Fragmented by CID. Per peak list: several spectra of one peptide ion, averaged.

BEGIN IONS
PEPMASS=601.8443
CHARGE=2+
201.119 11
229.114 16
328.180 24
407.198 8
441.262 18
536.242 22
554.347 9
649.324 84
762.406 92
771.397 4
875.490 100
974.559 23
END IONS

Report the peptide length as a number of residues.
Peptide length = 10 residues.

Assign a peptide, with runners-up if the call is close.
1. DLVLILETMR [firm, 99%]

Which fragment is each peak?
407.198 y3 +TMR
536.242 y4 +E
649.324 y5 +L
762.406 y6 +I
875.490 y7 +L
974.559 y8 +V
229.114 b2 +DL
328.180 b3 +V
441.262 b4 +L
554.347 b5 +I
201.119 a2

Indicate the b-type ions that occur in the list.
b2, b3, b4 and b5.

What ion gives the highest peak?
The ion y7 gives the peak at m/z 875.490; it corresponds to the last 7 residues (LILETMR), charge 1+.

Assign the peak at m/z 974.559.
mz=974.559; ion=y8; description=the last 8 residues (VLILETMR), charge 1+